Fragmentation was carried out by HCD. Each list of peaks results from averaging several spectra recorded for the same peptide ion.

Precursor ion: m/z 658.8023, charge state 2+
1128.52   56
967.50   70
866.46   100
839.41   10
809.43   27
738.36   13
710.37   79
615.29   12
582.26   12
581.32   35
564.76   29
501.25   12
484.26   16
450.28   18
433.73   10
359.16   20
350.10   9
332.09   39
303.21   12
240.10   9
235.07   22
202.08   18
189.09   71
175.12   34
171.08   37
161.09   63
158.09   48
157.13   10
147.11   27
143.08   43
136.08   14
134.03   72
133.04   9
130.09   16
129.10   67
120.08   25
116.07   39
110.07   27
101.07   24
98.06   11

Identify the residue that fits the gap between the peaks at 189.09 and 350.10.
With a residue mass of 161.01, cysteine (C) with carboxymethylation matches the gap of 161.01.

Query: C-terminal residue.
Lysine (K).

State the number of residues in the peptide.
11 residues long.

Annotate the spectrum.
147.11	y1
303.21	y2
450.28	y3
581.32	y4
710.37	y5
809.43	y6
866.46	y7
433.73	y7^2
967.50	y8
484.26	y8^2
1128.52	y9
564.76	y9^2
615.29	y10^2
189.09	b2
350.10	b3
129.10	y1-H2O
130.09	y1-NH3
171.08	b2-H2O
332.09	b3-H2O
161.09	a2
120.08	immonium F

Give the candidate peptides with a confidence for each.
STC[Carboxymethyl]TGVEMFRK (99%)

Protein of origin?
Elongation factor Tu 2 (tufB, P0CE48), residues 254 to 264; the same sequence is also encoded elsewhere (other genes: 1).

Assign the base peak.
The peak at m/z 866.46 is the ion y7, which here means the last 7 residues (GVEMFRK), charge 1+.

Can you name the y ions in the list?
y1, y2, y3, y4, y5, y6, y7, y8, y9 and y10.

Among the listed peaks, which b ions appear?
b2 and b3.